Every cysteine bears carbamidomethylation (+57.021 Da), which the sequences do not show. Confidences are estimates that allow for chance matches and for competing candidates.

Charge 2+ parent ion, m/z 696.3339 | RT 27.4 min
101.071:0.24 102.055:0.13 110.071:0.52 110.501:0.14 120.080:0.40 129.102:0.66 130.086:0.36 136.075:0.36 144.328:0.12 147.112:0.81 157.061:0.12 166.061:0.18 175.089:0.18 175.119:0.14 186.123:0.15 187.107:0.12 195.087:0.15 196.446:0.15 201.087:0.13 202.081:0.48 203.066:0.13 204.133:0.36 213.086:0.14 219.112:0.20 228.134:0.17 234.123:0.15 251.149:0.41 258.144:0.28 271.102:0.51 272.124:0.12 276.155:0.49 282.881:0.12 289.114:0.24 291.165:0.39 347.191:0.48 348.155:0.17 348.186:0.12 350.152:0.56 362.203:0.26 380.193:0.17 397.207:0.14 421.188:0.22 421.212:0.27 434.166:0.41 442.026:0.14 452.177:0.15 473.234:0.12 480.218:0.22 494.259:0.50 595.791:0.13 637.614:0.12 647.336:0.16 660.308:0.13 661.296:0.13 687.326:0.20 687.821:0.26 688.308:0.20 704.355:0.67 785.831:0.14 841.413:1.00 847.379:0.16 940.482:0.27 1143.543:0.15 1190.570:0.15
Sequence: NSSYVHGGLDASGK [near certain, 99%]
Modified residues: none
Bonds covered: 10 of 13
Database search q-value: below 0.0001
From protein: G3BP stress granule assembly factor 2b (G3BP2, A0A671WR87)
Residues: 37-50
Taxon: Sparus aurata
Observed mass: 1390.653 Da
Assigned peaks: 110.071 = H immonium, 129.102 = y1-H2O, 130.086 = y1-NH3, 136.075 = Y immonium, 147.112 = y1, 186.123 = y2-H2O, 187.107 = y2-NH3, 195.087 = internal-HG, 202.081 = b2, 204.133 = y2, 228.134 = internal-GGL, 271.102 = b3-H2O, 289.114 = b3, 291.165 = y3, 362.203 = y4, 421.212 = y9++, 434.166 = b4-H2O, 452.177 = b4, 595.791 = y12++, 647.336 = y7, 660.308 = a6, 687.326 = precursor-H2O++, 687.821 = precursor-NH3++, 688.308 = b6, 704.355 = y8, 841.413 = y9, 940.482 = y10, 1190.570 = y12

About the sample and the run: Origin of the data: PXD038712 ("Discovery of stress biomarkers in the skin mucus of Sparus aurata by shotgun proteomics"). organism=Sparus aurata. The sample was digested using trypsin. Instrument = Q Exactive.